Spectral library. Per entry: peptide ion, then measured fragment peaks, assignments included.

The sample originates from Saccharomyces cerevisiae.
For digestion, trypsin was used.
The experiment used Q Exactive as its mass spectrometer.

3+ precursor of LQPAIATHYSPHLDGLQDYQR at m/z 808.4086
169.097 62 internal PA
175.118 10 y1
208.097 20
225.123 44 b2-NH3
242.149 100 b2
282.180 13 internal PAI
353.217 12 internal PAIA
466.239 56 y3
498.055 10
591.329 15
652.825 13
709.332 15 y5
754.385 13
841.419 22
879.424 80 y7
915.927 12
950.951 20 y16^2
994.470 65 y8
1091.539 52 y19^2
1107.535 17 y9
1341.651 62 y11
1428.683 57 y12
1591.765 35 y13
Match confidence: 0.99

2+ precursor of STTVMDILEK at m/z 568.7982
84.045 19 imm E-H2O
84.081 31 imm K-NH3
86.097 100 imm L/I
98.060 6
101.071 6
102.055 14 imm E
104.053 9 imm M
110.072 35
116.071 23
120.081 25
129.102 33 y1-H2O
130.065 9
130.086 18 y1-NH3
136.076 48
143.081 19
147.113 28 y1
150.058 12
155.118 6
159.092 5
161.092 21 a2
169.097 6
169.134 12
170.060 16
171.076 11 b2-H2O
173.128 30
175.119 15
183.114 7
185.165 8
187.144 6
189.087 17 b2
197.128 8
201.123 16
215.139 6
229.118 6
235.144 23
237.089 7
243.133 5
246.181 11
249.160 7
254.113 10
258.145 10 y2-H2O
263.139 7
272.124 25 b3-H2O
276.155 12 y2
332.161 5 internal TVM
340.184 8
357.213 7
360.157 9 internal MDI
371.193 5 b4-H2O
376.166 8
389.240 14 y3
489.263 7
502.324 14 y4
507.271 6
571.317 6
617.349 15 y5
667.388 7
688.399 10
748.390 50 y6
754.364 6
786.327 6
847.459 18 y7
874.499 23
948.506 17 y8
Match confidence: 0.99

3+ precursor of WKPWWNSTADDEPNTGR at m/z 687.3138
159.091 36 imm W
170.060 16
175.119 7 y1
187.071 5 internal AD
187.144 8
191.118 16
219.113 8
231.061 4 internal DD
232.140 5 y2
234.123 6
237.123 4
256.144 10 internal PW-CO
260.197 6
270.159 6
272.645 17 y5^2
284.139 21 internal PW
298.154 30 b2-NH3
315.182 10 b2
333.188 8 y3
430.205 4 y4-NH3
432.246 6
440.227 3
447.229 11 y4
470.218 10 internal PWW
512.232 4
527.253 7 y5-NH3
544.283 100 y5
569.307 8
577.774 8
584.262 7 internal PWWN
613.293 13
621.272 6
630.282 4
655.316 10 y6-H2O
656.306 4
669.305 3
671.306 4
673.325 25 y6
677.820 5
693.324 4
707.365 5
723.310 3
776.356 3
788.351 23 y7
806.409 6
853.432 3
854.429 5
903.378 31 y8
941.401 4
956.413 3 y9-H2O
958.413 4
967.466 4
968.477 8
974.415 26 y9
1001.563 9
1023.455 4
1073.431 3
1075.463 9 y10
1113.461 4
1114.653 5
1153.541 4
1154.537 16
1162.493 6 y11
1276.537 4 y12
Match confidence: 0.99

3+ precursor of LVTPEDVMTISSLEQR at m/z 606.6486
126.645 6
129.102 29
130.086 10
136.075 31
147.112 31
157.097 32
159.090 8
167.081 8
169.133 9
173.092 6
173.128 14
175.119 10 y1
185.092 42
185.164 100 a2
187.144 41
197.128 22
201.123 10
211.144 11
213.159 40 b2
228.133 7
234.124 7
242.184 7
260.197 24
280.165 11 internal VTP-H2O
298.175 11 internal VTP
303.176 10 y2
397.242 7
432.220 8 y3
441.195 8 internal PEDV
470.333 10
471.334 11
499.796 87
545.302 11 y4
602.349 35
632.333 21 y5
640.327 8
666.372 8
701.424 44
719.365 68 y6
739.402 9
754.395 10 b7
769.341 7
814.500 39
832.447 13 y7
901.534 82
912.495 10
933.493 22 y8
998.584 74
1095.582 8
Match confidence: 0.99

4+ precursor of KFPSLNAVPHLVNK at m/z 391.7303
110.071 16 imm H
120.080 14 imm F
129.102 69 y1-H2O
130.086 20 y1-NH3
136.075 9
141.065 11
143.117 17
147.112 33 y1
149.023 100
158.092 22
166.061 9
167.033 21
171.112 12
175.118 7
185.164 19
186.086 30
195.087 10
207.628 10
221.626 10 b4-H2O^2
225.097 14
226.119 14
231.149 7
235.119 52
240.134 17
245.128 7
246.181 7
251.150 11
258.161 7 b2-H2O
259.143 7 b2-NH3
261.156 14 y2
268.129 10
268.165 11 internal AVP
276.170 12 b2
285.155 15 internal NAV
291.165 8
298.175 7 internal PSL
305.685 12 y5^2
322.186 7
332.159 8 internal FPS
338.181 9
348.204 17 internal PHL
350.172 8
353.217 7
354.212 65 y6^2
360.224 9 y3
378.213 10
383.212 12
385.255 10
415.233 14
442.243 28 b4-H2O
443.232 13 b4-NH3
447.274 16 internal VPHL
452.225 14
460.254 35 b4
473.306 24 y4
505.260 8
551.291 18
561.313 10 internal PHLVN
573.340 7 b5
610.366 19 y5
617.365 8
690.395 7 y6-NH3
699.339 23
707.417 77 y6
Match confidence: 0.99

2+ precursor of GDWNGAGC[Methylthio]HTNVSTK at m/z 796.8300
110.071 5 imm H
120.467 2
127.050 4
129.065 4 internal GA
129.102 21 y1-H2O
130.064 11
130.085 14 y1-NH3
147.112 28 y1
159.091 100 imm W
175.118 5
187.086 5
204.113 3
230.148 3 y2-H2O
248.159 21 y2
251.101 13
258.108 5
258.143 3
284.101 14
300.154 3
301.127 13 internal WN
335.191 28 y3
341.122 11 b3-H2O
358.151 6 internal WNG
359.132 4 b3
434.261 4 y4
455.163 3 b4-H2O
472.138 3
478.173 5
505.299 5
530.198 3 b5
548.301 4 y5
556.209 3
560.741 6 y11^2
609.257 3 y12-NH3^2
617.765 5 y12^2
618.259 3
641.220 4 b7-NH3
649.347 19 y6
658.248 5 b7
702.297 5 y13-NH3^2
710.804 5 y13^2
736.341 4
739.342 3
740.359 4
742.456 18
743.332 4
764.430 5
786.289 5
786.412 13 y7
787.853 3
788.334 5
788.824 5
803.385 4
904.431 11
992.424 40 y9
1063.461 10 y10
1120.478 33 y11
1216.510 3 y12-H2O
1217.506 4 y12-NH3
1234.522 13 y12
Match confidence: 0.99